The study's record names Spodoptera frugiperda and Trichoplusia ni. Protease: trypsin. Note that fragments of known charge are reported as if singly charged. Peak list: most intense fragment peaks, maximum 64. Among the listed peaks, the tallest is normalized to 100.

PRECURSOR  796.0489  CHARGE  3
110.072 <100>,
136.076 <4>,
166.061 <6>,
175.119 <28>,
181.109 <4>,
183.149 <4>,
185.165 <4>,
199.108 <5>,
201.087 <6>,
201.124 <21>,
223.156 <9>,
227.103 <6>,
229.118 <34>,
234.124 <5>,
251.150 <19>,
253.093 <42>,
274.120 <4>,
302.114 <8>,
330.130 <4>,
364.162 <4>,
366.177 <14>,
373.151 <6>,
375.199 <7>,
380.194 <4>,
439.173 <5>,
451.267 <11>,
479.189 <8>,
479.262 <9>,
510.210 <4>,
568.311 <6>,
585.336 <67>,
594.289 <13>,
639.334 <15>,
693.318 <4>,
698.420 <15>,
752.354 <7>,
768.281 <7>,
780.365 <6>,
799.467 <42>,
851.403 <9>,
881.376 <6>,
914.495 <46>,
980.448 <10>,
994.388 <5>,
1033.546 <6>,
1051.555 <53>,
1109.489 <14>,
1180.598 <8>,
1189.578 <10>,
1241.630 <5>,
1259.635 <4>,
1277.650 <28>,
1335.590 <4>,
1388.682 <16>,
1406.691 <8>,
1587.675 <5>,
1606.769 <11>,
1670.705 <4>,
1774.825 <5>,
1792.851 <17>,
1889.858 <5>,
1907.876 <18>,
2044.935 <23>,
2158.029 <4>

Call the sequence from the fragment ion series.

A precursor at m/z 796.0489 with charge 3+ means a neutral mass of 2385.125 Da.

y ladder from the C-terminus, baseline water + proton = 19.018:
y1 175.119: +156.101 = R
y3 375.199: +200.080 = tentatively A + E, order unknown
y5 585.336: +210.137 = tentatively L/I + P, order unknown
y6 698.420: +113.084 = L/I
y7 799.467: +101.047 = T
y8 914.495: +115.028 = D
y9 1051.555: +137.060 = H
y10 1180.598: +129.043 = E
y11 1277.650: +97.052 = P
y12 1406.691: +129.041 = E
y14 1606.769: +200.078 = tentatively A + E, order unknown
y15 1792.851: +186.082 = W
y16 1907.876: +115.025 = D
y17 2044.935: +137.059 = H
y18 2158.029: +113.094 = L/I
Step from the last y ion to MH+: 228.10 = tentatively D + L/I, or E + V, or M + P, or N + N, order unknown

In the b series, reading runs from the N-terminus and begins at a proton (1.007):
b2 229.118: +228.111 = tentatively D + L/I, or E + V, or M + P, order unknown
b4 479.262: +250.144 = tentatively H + L/I, order unknown
b5 594.289: +115.027 = D
b6 780.365: +186.076 = W
b7 851.403: +71.038 = A
b8 980.448: +129.045 = E
b9 1109.489: +129.041 = E
b11 1335.590: +226.101 = tentatively E + P, order unknown
b13 1587.675: +252.085 = tentatively D + H, order unknown

From these steps alone: <228.111>LHDWAEEPEHDTL<210.137><200.080>R. L is written for L/I.

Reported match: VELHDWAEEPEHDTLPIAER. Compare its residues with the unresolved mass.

228.111: VE, 228.111 by calculation
210.137: PI, 210.137 by calculation
200.080: AE, 200.080 by calculation
The whole peptide comes to 2385.124 Da, against 2385.125 measured.

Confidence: very high, 99%
Fragment assignments:
175.12: y1
375.20: y3
585.34: y5
698.42: y6
799.47: y7
914.50: y8
1051.56: y9
1180.60: y10
1277.65: y11
639.33: y11^2
1406.69: y12
1606.77: y14
1792.85: y15
1907.88: y16
2044.94: y17
2158.03: y18
229.12: b2
479.26: b4
594.29: b5
780.37: b6
851.40: b7
980.45: b8
1109.49: b9
1335.59: b11
1587.68: b13
568.31: y5-17
1033.55: y9-18
1259.64: y11-18
1388.68: y12-18
1889.86: y16-18
1670.71: b14-18
201.12: a2
451.27: a4
199.11: EP-28 internal
201.09: AE internal
223.16: LH-28 internal
227.10: EP internal
251.15: LH internal
253.09: HD internal
274.12: DW-28 internal
302.11: DW internal
330.13: AEE internal
364.16: PEH internal
366.18: LHD internal
373.15: DWA internal
380.19: ELH internal
439.17: HDW internal
479.19: PEHD internal
510.21: HDWA internal
693.32: PEHDTL internal
110.07: imm. H